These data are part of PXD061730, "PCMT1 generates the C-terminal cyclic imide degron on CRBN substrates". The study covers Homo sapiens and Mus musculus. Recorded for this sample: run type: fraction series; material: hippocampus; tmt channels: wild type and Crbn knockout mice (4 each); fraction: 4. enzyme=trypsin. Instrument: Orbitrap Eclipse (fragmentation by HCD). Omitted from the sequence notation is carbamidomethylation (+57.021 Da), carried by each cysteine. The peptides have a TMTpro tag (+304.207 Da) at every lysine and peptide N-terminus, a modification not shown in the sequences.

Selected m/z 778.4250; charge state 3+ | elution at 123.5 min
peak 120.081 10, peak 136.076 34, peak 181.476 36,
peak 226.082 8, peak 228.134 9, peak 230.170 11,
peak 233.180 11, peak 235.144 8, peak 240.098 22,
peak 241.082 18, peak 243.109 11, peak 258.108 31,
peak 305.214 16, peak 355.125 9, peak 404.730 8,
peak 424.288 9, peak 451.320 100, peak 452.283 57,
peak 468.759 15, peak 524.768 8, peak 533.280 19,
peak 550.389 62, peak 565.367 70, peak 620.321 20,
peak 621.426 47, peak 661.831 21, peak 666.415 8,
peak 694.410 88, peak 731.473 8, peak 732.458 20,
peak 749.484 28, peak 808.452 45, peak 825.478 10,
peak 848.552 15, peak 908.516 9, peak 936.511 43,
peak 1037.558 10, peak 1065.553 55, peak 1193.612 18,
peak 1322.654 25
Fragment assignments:
- y1+, 451.320
- b3+, 694.410
- b2+, 565.367
- y2+, 550.389
- b1+, 452.283
- b6+, 1065.553
- y3+, 621.426
- b4+, 808.452
- b5+, 936.511
- imm(Y), 136.076
- QE internal, 258.108
- y4+, 749.484
- b8+, 1322.654
- QE-H2O internal, 240.098
- y4-NH3+, 732.458
- b7+, 1193.612
- tag ion, 305.214
- y5+, 848.552
- NQ internal, 243.109
- a6+, 1037.558
- imm(F), 120.081
- a5+, 908.516
- VQ internal, 228.134
- a1+, 424.288
- y4-H2O+, 731.473
- a3+, 666.415
Interpretation: FLENQEQEYVQAVK
Est. probability: 0.99
Mass error: -1.2 ppm
Matched intensity: 81%
Bonds covered: 13 of 13
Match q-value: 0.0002
Source protein: Annexin A1 (Anxa1, P10107)
Protein positions: 13-26
Stretches of unproven order: none